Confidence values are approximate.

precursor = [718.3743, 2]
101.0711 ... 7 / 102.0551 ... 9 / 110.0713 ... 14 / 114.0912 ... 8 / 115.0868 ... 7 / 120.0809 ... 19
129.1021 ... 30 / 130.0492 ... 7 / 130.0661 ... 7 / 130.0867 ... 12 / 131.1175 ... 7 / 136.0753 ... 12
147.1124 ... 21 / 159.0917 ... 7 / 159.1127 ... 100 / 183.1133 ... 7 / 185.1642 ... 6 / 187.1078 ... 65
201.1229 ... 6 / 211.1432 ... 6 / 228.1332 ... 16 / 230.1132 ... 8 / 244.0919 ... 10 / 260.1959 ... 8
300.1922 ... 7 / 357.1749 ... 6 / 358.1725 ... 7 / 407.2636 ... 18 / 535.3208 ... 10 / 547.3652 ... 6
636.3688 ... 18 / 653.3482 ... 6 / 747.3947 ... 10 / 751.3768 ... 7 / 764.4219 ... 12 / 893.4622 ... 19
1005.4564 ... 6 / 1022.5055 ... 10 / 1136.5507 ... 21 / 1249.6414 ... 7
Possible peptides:
1. SVLNEEQTQFLK (0.99)
Mods: none | Formula: C63H102N16O22 | Calculated monoisotopic mass: 1434.7355 Da | Error: -1.0 ppm | Cleavages seen: 10 of 11 | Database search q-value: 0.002 | Taxon: Homo sapiens | Order not shown by the fragments: S1-V2
Identified fragments: 101.0711 is immonium Q, 102.0551 is immonium E, 120.0809 is immonium F, 129.1021 is y1-H2O, 130.0867 is y1-NH3, 147.1124 is y1, 159.1127 is a2, 187.1078 is b2, 228.1332 is internal-LN, 230.1132 is internal-QT, 244.0919 is internal-NE, 260.1959 is y2, 300.1922 is b3, 357.1749 is internal-LNE, 358.1725 is internal-QTQ, 407.2636 is y3, 535.3208 is y4, 636.3688 is y5, 747.3947 is y6-NH3, 764.4219 is y6, 893.4622 is y7, 1022.5055 is y8, 1136.5507 is y9, 1249.6414 is y10

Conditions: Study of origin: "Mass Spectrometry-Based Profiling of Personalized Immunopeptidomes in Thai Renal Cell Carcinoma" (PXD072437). The sample was sourced from Homo sapiens. Recorded for this sample: material: kidney tumour tissue; clinical group: renal cell carcinoma; extract: HLA class I immunopeptides (W6/32 immunoprecipitation); fraction: 3. Digestion enzyme: none used. The mass spectrometer used for acquisition was Q Exactive HF.